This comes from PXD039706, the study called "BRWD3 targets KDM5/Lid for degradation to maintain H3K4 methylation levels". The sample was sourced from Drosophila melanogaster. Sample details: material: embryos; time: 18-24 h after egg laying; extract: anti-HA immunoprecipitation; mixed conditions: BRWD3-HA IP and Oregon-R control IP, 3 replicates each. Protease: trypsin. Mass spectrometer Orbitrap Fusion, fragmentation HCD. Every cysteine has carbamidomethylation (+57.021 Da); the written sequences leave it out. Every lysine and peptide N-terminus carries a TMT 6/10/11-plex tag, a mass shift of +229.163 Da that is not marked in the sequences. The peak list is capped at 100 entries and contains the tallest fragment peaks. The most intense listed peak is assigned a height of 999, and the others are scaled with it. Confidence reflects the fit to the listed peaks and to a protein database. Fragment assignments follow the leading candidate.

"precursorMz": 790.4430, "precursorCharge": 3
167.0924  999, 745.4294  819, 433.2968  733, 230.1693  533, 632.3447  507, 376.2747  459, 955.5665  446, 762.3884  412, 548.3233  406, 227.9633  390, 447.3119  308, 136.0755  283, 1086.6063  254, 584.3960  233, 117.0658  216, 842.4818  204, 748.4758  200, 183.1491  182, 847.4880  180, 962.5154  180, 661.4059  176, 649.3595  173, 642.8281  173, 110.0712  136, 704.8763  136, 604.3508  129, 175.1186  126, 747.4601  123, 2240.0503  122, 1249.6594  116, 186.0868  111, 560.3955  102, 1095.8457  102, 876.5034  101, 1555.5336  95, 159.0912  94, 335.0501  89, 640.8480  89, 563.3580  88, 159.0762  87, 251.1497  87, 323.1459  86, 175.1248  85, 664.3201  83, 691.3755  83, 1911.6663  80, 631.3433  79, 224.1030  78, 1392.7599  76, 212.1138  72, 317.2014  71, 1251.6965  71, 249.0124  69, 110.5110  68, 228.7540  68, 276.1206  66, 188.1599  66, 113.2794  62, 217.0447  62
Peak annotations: y(1) +K = 376.2747; y(2) +A = 447.3119; y(3) +I = 560.3955; y(5) +ST = 748.4758; b(4) = 584.3960; b(5) +Y = 747.4601; b(6) +E = 876.5034; b(10) = 1249.6594; imm(Y) = 136.0755; whole tag = 230.1693
Proposed peptide: IGAIYEGTTNMQLSTIAK, fairly confident, 90%
Modifications: only the fixed ones
Calculated mass: 2368.3078 Da
Error: -0.3 ppm
Share of listed intensity explained: 21%
Cleavages seen: 8 of 17
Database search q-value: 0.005
Observed mass: 2368.307 Da